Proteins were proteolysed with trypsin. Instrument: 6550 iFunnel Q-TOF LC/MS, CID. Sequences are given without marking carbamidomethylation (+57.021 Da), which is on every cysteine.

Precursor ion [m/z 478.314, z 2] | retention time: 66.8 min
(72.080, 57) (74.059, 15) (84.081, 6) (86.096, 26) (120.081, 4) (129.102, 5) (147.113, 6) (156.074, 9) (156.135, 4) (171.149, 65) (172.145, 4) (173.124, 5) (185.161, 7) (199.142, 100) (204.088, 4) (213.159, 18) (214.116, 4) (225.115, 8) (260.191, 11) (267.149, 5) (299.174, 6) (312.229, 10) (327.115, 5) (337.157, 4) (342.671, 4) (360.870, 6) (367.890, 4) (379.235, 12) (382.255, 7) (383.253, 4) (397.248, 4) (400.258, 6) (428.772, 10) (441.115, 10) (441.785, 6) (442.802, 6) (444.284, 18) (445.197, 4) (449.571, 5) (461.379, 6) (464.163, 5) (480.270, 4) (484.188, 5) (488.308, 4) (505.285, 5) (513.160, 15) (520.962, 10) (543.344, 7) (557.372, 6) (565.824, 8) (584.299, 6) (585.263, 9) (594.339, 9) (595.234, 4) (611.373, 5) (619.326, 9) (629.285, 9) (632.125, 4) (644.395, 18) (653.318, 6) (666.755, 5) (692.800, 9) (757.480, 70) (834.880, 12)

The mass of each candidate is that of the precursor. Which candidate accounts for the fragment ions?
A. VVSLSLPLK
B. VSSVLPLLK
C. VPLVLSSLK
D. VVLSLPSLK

Option D, VVLSLPSLK. How many b and y ions does each candidate match? 5 for A, 2 for B, 2 for C and 8 for D.

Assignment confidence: 99%
Peak annotations: 72.08: V immonium; 84.08: K-NH3 immonium; 86.10: L/I immonium; 129.10: y1-H2O+; 147.11: y1+; 171.15: a2+; 199.14: b2+; 213.16: int. VL; 312.23: b3+; 428.77: y8++; 444.28: y4+; 557.37: y5+; 644.40: y6+; 757.48: y7+